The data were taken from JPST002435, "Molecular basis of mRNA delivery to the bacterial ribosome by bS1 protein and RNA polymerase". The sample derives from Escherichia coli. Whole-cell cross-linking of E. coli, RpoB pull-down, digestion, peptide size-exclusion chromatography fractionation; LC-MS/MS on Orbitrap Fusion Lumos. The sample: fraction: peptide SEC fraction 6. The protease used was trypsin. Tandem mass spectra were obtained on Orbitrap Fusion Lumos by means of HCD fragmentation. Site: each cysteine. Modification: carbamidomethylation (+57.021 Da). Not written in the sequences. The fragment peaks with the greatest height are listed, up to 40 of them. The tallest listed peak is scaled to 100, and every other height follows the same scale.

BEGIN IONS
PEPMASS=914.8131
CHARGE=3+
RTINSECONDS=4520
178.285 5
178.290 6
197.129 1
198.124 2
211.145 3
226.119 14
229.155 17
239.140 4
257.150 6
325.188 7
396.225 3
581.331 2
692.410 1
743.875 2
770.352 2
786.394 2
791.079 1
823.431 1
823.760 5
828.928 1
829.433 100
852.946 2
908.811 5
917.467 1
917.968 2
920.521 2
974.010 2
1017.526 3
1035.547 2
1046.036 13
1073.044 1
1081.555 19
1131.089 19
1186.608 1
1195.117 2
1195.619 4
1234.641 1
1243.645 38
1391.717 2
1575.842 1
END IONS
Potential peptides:
1) E[Methyl]IPQVAGSLEEALNELDLDREFLK (90%)
Mods: methylation on E1; Monoisotopic mass: 2741.4123 Da; Share of listed intensity explained: 92%; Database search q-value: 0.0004; Species: Escherichia coli; Observed mass: 2741.417 Da; Order not fixed by the main ion series: E1-I2, A12-L13, N14-L16, L18-D19, R20-K24
Identified fragments: 692.41: y5 | 920.52: y7 +LD | 1035.55: y8 +D | 1391.72: y11 +NEL | 1575.84: y13 +AL | 852.95: y14^2+ +E | 917.47: y15^2+ +E | 974.01: y16^2+ +L | 1017.53: y17^2+ +S | 1046.04: y18^2+ +G | 1081.56: y19^2+ +A | 1131.09: y20^2+ +V | 1195.12: y21^2+ +Q | 1243.65: y22^2+ +P | 829.43: y22^3+ | 257.15: b2 +E[Methyl]I | 581.33: b5 +PQV | 1073.04: y19-17^2+ | 1186.61: y21-17^2+ | 1234.64: y22-18^2+ | 239.14: b2-18 | 229.16: a2 | 908.81: precursor-18^3+ | 198.12: int PQ-28 | 211.15: int IP | 226.12: int PQ | 325.19: int PQV | 396.23: int PQVA | 917.97: y15^2+ iso1 | 1195.62: y21^2+ iso1